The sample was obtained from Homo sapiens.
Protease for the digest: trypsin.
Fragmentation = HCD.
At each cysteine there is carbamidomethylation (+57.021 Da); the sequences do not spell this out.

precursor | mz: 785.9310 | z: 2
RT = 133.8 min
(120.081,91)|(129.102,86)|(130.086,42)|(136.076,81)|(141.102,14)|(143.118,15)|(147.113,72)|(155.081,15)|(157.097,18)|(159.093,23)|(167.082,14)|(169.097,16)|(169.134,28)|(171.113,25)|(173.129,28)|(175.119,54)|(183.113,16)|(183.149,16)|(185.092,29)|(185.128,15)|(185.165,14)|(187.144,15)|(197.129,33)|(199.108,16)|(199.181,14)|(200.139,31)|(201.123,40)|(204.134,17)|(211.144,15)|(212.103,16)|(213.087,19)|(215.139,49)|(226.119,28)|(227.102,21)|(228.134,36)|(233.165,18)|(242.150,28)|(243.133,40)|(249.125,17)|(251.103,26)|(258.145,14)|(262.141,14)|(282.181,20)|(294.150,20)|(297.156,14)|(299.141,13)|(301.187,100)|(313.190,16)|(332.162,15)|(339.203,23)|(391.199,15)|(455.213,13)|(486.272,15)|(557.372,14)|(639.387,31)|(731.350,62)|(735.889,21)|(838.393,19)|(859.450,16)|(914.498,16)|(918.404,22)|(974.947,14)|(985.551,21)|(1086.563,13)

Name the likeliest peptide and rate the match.
LEETLAQFPLQPGK [0.99]

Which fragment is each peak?
120.08 imm. F, 129.10 y1-H2O, 130.09 y1-NH3, 147.11 y1, 204.13 y2, 215.14 a2, 243.13 b2, 301.19 y3, 313.19 int. LAQ, 339.20 int. PLQ, 455.21 b4-H2O, 486.27 int. QFPL, 639.39 y6, 914.50 y8, 985.55 y9

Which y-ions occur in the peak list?
y1, y2, y3, y6, y8 and y9.

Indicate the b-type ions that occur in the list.
b2.

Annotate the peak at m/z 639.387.
The ion observed at m/z 639.387 is y6. It represents the last 6 residues (PLQPGK), charge 1+.